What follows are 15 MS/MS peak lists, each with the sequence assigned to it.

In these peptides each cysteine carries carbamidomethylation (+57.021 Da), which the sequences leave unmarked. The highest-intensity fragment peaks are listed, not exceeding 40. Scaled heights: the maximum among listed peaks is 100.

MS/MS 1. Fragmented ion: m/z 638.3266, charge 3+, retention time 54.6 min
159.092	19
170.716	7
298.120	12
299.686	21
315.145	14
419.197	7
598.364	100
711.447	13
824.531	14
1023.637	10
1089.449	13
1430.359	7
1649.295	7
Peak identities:
| m/z | ion |
|---|---|
| 159.092 | immonium W |
| 298.120 | b2-H2O |
| 299.686 | y5 2+ |
| 315.145 | int(WQ) |
| 598.364 | y5 |
| 711.447 | y6 |
| 824.531 | y7 |
Proposed peptide: (+42.01)-SWQNQGM(+15.99)QALIPVINR (90%)
Precursor error: -2.4 ppm
Explained intensity: 79%
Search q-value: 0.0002
Neutral mass: 1911.958 Da

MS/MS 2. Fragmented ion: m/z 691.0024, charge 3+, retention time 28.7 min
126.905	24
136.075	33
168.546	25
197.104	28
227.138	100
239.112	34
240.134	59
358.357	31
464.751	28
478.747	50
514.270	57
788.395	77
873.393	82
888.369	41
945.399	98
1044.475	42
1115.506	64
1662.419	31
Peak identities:
| m/z | ion |
|---|---|
| 136.075 | immonium Y |
| 227.138 | b2 |
| 239.112 | int(HT) |
| 240.134 | int(PAA) |
| 478.747 | b9 2+ |
| 514.270 | b10 2+ |
| 788.395 | b7 |
| 873.393 | y16 2+ |
| 888.369 | y7 |
| 945.399 | y8 |
| 1044.475 | y9 |
| 1115.506 | y10 |
Proposed peptide: (+42.01)-ALVSHTHPAAVGSTTCYEK (90%)
Precursor error: +0.6 ppm
Explained intensity: 82%
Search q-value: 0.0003
Neutral mass: 2069.985 Da

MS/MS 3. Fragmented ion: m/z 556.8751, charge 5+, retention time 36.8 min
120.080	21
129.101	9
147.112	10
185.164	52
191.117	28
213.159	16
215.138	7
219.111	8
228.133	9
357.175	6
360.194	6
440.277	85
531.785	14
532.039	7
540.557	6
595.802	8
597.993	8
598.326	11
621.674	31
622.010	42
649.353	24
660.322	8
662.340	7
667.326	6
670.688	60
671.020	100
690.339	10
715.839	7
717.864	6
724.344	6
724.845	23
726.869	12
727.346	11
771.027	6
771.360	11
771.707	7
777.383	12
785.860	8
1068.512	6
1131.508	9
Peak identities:
| m/z | ion |
|---|---|
| 129.101 | y1-H2O |
| 147.112 | y1 |
| 228.133 | b2 |
| 357.175 | b3 |
| 690.339 | y18 3+ |
| 771.027 | y20 3+ |
| 771.360 | y20 3+ iso1 |
| 785.860 | y13 2+ |
Proposed peptide: INEINQAADKLVEEGHSEHDQIYK (90%)
Precursor error: -0.8 ppm
Explained intensity: 10%
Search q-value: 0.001
Neutral mass: 2779.339 Da

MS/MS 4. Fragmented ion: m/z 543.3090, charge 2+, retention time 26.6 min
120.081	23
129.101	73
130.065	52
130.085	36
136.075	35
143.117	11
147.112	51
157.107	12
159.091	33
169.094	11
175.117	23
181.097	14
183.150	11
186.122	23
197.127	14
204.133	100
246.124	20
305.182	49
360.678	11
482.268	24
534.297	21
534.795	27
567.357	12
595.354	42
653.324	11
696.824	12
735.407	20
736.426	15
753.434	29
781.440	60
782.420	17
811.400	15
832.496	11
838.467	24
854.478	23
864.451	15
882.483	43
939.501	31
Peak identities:
| m/z | ion |
|---|---|
| 129.101 | y1-H2O |
| 130.085 | y1-NH3 |
| 147.112 | y1 |
| 159.091 | immonium W |
| 186.122 | y2-H2O |
| 197.127 | int(PV) |
| 204.133 | y2 |
| 305.182 | y3 |
| 482.268 | b4 |
| 534.297 | prec-H2O 2+ |
| 534.795 | prec-NH3 2+ |
| 567.357 | a5 |
| 595.354 | b5 |
| 753.434 | a6 |
| 781.440 | b6 |
| 882.483 | b7 |
| 939.501 | b8 |
Proposed peptide: RPVELWTGK (99%)
Precursor error: +0.5 ppm
Explained intensity: 63%
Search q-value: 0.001
Neutral mass: 1084.603 Da

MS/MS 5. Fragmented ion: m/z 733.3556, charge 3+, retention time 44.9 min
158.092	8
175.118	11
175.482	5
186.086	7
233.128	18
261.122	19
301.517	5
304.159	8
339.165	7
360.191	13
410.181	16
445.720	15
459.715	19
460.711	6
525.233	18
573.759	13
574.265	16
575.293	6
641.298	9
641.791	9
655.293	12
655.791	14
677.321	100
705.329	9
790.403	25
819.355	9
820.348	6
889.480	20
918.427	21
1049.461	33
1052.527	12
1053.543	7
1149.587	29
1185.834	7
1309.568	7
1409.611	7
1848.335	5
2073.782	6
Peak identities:
| m/z | ion |
|---|---|
| 158.092 | a2 |
| 175.118 | y1 |
| 186.086 | b2 |
| 233.128 | int(PY-CO) |
| 261.122 | int(PY) |
| 304.159 | y2 |
| 339.165 | y5 2+ |
| 360.191 | int(PYV) |
| 410.181 | b7 2+ |
| 459.715 | b8 2+ |
| 525.233 | b9 2+ |
| 573.759 | b10 2+ |
| 574.265 | b10 2+ iso1 |
| 575.293 | y9 2+ |
| 655.293 | b11 2+ |
| 655.791 | b11 2+ iso1 |
| 677.321 | y5 |
| 790.403 | y6 |
| 819.355 | b7 |
| 889.480 | y7 |
| 918.427 | b8 |
| 1049.461 | b9 |
| 1052.527 | y8 |
| 1149.587 | y9 |
| 1309.568 | b11 |
Proposed peptide: NAVMHHEVMPYVIPFEER (99%)
Precursor error: +0.0 ppm
Explained intensity: 83%
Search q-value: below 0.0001
Neutral mass: 2197.045 Da

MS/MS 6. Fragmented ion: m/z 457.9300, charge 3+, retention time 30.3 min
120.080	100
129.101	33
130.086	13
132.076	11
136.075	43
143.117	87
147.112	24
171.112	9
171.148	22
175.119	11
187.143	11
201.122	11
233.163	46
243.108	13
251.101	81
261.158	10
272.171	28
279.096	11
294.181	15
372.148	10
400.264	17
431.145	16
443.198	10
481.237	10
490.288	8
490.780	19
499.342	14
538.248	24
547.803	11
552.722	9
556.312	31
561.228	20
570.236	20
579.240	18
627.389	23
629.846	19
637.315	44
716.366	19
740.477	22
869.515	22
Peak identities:
| m/z | ion |
|---|---|
| 120.080 | immonium F |
| 175.119 | y1 |
| 233.163 | a2 |
| 261.158 | b2 |
| 272.171 | y2 |
| 372.148 | int(NQE) |
| 400.264 | y3 |
| 490.288 | y8-H2O 2+ |
| 490.780 | y8-NH3 2+ |
| 547.803 | y9-NH3 2+ |
| 556.312 | y9 2+ |
| 627.389 | y5 |
| 629.846 | y10 2+ |
| 740.477 | y6 |
| 869.515 | y7 |
Proposed peptide: LFNQELQVKPR (99%)
Precursor error: +0.8 ppm
Explained intensity: 39%
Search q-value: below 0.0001
Neutral mass: 1370.768 Da

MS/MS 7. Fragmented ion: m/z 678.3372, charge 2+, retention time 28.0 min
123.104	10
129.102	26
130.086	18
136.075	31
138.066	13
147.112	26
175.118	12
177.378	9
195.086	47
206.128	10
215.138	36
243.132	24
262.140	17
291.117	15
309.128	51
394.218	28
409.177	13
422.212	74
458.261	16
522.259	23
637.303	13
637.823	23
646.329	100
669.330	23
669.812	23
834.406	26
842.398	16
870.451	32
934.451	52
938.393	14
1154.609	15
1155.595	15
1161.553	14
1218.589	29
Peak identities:
| m/z | ion |
|---|---|
| 129.102 | y1-H2O |
| 130.086 | y1-NH3 |
| 147.112 | y1 |
| 195.086 | b2 |
| 262.140 | y2 |
| 291.117 | b3-H2O |
| 309.128 | b3 |
| 394.218 | a4 |
| 409.177 | y3 |
| 422.212 | b4 |
| 458.261 | y4-CH4SO |
| 522.259 | y4 |
| 646.329 | prec-CH4SO 2+ |
| 669.330 | prec-H2O 2+ |
| 669.812 | prec-NH3 2+ |
| 834.406 | b8 |
| 870.451 | y8-CH4SO |
| 934.451 | y8 |
| 1218.589 | y11 |
Proposed peptide: HGNLPTVDIM(+15.99)DK (99%)
Precursor error: +3.5 ppm
Explained intensity: 71%
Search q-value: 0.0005
Neutral mass: 1354.660 Da

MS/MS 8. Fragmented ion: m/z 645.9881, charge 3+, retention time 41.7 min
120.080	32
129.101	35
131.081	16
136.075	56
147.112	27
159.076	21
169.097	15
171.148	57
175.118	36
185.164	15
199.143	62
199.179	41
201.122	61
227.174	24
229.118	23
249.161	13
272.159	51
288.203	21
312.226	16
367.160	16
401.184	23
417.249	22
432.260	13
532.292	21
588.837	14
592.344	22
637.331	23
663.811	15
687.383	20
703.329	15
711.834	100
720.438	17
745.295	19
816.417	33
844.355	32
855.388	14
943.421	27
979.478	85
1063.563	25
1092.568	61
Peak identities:
| m/z | ion |
|---|---|
| 129.101 | y1-H2O |
| 131.081 | a2 |
| 147.112 | y1 |
| 159.076 | b2 |
| 272.159 | b3 |
| 312.226 | int(LVV) |
| 367.160 | int(PGPD) |
| 703.329 | y13-NH3 2+ |
| 711.834 | y13 2+ |
| 745.295 | y6 |
| 844.355 | y7 |
| 943.421 | y8 |
Proposed peptide: SALLEPGPDLVVCDEGHK (90%)
Precursor error: +0.9 ppm
Explained intensity: 30%
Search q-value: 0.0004
Neutral mass: 1934.942 Da

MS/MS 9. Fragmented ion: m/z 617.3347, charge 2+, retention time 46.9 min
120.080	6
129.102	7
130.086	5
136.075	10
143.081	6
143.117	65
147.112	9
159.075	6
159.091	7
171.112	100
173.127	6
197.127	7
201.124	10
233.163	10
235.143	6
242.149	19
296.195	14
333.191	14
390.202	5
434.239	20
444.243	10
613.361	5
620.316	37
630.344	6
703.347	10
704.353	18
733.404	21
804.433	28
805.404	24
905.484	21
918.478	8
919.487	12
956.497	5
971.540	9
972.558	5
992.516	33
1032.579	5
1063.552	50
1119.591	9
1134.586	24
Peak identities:
| m/z | ion |
|---|---|
| 129.102 | y1-H2O |
| 130.086 | y1-NH3 |
| 143.081 | int(AA) |
| 143.117 | a2 |
| 147.112 | y1 |
| 159.075 | int(AS) |
| 159.091 | immonium W |
| 171.112 | b2 |
| 242.149 | b3 |
| 333.191 | y2 |
| 434.239 | y3 |
| 444.243 | y7-H2O 2+ |
| 620.316 | y4 |
| 733.404 | y5 |
| 804.433 | y6 |
| 905.484 | y7 |
| 992.516 | y8 |
| 1063.552 | y9 |
| 1134.586 | y10 |
Proposed peptide: VAASTAIWTWK (99%)
Precursor error: -0.4 ppm
Explained intensity: 72%
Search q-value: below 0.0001
Neutral mass: 1232.655 Da

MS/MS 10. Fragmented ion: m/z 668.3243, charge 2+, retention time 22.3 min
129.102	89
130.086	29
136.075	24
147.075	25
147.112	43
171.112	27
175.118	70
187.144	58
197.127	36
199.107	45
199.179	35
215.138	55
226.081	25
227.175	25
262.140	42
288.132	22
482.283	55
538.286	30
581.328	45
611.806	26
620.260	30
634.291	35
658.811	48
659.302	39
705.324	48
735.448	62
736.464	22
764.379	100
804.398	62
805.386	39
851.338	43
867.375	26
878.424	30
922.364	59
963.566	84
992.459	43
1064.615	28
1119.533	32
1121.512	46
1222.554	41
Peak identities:
| m/z | ion |
|---|---|
| 129.102 | y1-H2O |
| 130.086 | y1-NH3 |
| 136.075 | immonium Y |
| 147.112 | y1 |
| 187.144 | a2 |
| 197.127 | b2-H2O |
| 215.138 | b2 |
| 262.140 | y2 |
| 538.286 | y4 |
| 764.379 | y6 |
| 878.424 | y7 |
| 992.459 | y8 |
| 1121.512 | y9 |
| 1222.554 | y10 |
Proposed peptide: LTENNPEYLDK (99%)
Precursor error: -1.0 ppm
Explained intensity: 39%
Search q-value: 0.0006
Neutral mass: 1334.634 Da

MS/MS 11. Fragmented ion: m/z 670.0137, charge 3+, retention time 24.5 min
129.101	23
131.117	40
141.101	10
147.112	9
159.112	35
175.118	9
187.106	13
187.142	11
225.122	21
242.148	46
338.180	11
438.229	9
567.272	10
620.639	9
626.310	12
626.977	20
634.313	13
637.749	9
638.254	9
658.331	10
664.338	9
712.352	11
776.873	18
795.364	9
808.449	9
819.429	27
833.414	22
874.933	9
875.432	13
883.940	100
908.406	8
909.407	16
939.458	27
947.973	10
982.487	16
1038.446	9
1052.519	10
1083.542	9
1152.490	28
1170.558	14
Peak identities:
| m/z | ion |
|---|---|
| 129.101 | y1-H2O |
| 147.112 | y1 |
| 225.122 | b2-NH3 |
| 242.148 | b2 |
| 438.229 | y3 |
| 567.272 | y4 |
| 664.338 | prec-NH3 3+ |
| 712.352 | y11 2+ |
| 776.873 | y12 2+ |
| 808.449 | y6 |
| 833.414 | y13 2+ |
| 874.933 | y14-H2O 2+ |
| 875.432 | y14-NH3 2+ |
| 883.940 | y14 2+ |
| 939.458 | y15-NH3 2+ |
| 947.973 | y15 2+ |
| 1052.519 | y8 |
Proposed peptide: LQTLENEKEDLKEYQK (99%)
Precursor error: +1.6 ppm
Explained intensity: 51%
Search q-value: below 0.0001
Neutral mass: 2007.019 Da

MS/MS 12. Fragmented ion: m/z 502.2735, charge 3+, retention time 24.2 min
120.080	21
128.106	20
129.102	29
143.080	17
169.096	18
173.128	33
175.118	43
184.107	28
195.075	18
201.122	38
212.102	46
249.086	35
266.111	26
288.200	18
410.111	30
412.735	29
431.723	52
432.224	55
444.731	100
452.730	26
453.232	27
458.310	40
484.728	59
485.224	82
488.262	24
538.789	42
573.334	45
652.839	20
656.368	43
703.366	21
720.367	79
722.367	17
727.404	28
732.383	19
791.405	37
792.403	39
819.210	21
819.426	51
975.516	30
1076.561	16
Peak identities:
| m/z | ion |
|---|---|
| 173.128 | a2 |
| 175.118 | y1 |
| 201.122 | b2 |
| 488.262 | y9 2+ |
| 538.789 | y10 2+ |
| 652.839 | y12 2+ |
| 703.366 | y13 2+ |
| 819.426 | y7 |
| 975.516 | y9 |
| 1076.561 | y10 |
Proposed peptide: VTDLTGVSSDKLNR (90%)
Precursor error: +6.2 ppm
Explained intensity: 22%
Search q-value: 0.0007
Neutral mass: 1503.799 Da

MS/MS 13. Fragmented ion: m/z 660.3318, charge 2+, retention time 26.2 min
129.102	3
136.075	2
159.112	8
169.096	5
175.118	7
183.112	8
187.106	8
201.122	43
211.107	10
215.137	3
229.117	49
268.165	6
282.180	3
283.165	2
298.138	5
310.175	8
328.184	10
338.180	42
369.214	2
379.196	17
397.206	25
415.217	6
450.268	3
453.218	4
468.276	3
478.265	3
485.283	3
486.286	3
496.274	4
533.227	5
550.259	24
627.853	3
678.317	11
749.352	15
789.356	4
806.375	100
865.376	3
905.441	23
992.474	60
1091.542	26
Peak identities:
| m/z | ion |
|---|---|
| 136.075 | immonium Y |
| 159.112 | int(VS-CO) |
| 169.096 | int(VS-H2O) |
| 175.118 | y1 |
| 187.106 | int(VS) |
| 201.122 | a2 |
| 211.107 | b2-H2O |
| 229.117 | b2 |
| 310.175 | b3-H2O |
| 328.184 | b3 |
| 338.180 | y2 |
| 397.206 | b4-H2O |
| 415.217 | b4 |
| 496.274 | b5-H2O |
| 550.259 | y4 |
| 678.317 | y5 |
| 749.352 | y6 |
| 806.375 | y7 |
| 905.441 | y8 |
| 992.474 | y9 |
| 1091.542 | y10 |
Proposed peptide: EVVSVGAQPDYR (99%)
Precursor error: -2.0 ppm
Explained intensity: 86%
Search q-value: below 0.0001
Neutral mass: 1318.649 Da

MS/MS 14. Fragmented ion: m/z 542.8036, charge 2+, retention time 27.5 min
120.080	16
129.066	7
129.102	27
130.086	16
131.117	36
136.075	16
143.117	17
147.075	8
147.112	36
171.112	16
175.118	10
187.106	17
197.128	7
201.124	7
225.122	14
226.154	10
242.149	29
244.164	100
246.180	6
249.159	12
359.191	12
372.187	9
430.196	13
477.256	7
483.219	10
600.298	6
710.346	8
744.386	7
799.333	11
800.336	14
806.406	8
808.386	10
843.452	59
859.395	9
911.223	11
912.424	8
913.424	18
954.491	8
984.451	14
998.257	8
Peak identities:
| m/z | ion |
|---|---|
| 129.102 | y1-H2O |
| 130.086 | y1-NH3 |
| 147.112 | y1 |
| 225.122 | b2-NH3 |
| 226.154 | y2-H2O |
| 242.149 | b2 |
| 244.164 | y2 |
| 359.191 | y3 |
| 372.187 | int(GSNL) |
| 477.256 | y9-H2O 2+ |
| 483.219 | b5-NH3 |
| 843.452 | y8 |
| 954.491 | y9-NH3 |
Proposed peptide: LQGSNLIDPK (90%)
Precursor error: +0.2 ppm
Explained intensity: 51%
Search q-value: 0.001
Neutral mass: 1083.593 Da

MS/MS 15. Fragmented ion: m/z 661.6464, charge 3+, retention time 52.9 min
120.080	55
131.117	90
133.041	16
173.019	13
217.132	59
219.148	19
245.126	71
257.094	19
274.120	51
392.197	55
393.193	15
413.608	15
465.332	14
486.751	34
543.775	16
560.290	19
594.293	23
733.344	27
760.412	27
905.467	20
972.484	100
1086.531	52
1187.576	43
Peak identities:
| m/z | ion |
|---|---|
| 120.080 | immonium F |
| 133.041 | immonium C(cam) |
| 217.132 | int(PF-CO) |
| 245.126 | int(PF) |
| 274.120 | b2 |
| 392.197 | int(PFF) |
| 486.751 | y8 2+ |
| 543.775 | y9 2+ |
| 560.290 | y4 |
| 594.293 | y10 2+ |
| 733.344 | y12 2+ |
| 760.412 | y6 |
| 972.484 | y8 |
| 1086.531 | y9 |
| 1187.576 | y10 |
Proposed peptide: LCPFFMTNPDSLHTFR (90%)
Precursor error: -0.3 ppm
Explained intensity: 76%
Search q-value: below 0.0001
Neutral mass: 1981.917 Da

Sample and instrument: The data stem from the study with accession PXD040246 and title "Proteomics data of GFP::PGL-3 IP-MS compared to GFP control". Sample from Caenorhabditis elegans. Recorded for this sample: material: embryos; treatment: heat stress (26 °C); extract: GFP-Trap immunoprecipitation. The proteins underwent trypsin digestion. MS/MS on Orbitrap Exploris 480, fragmentation by HCD.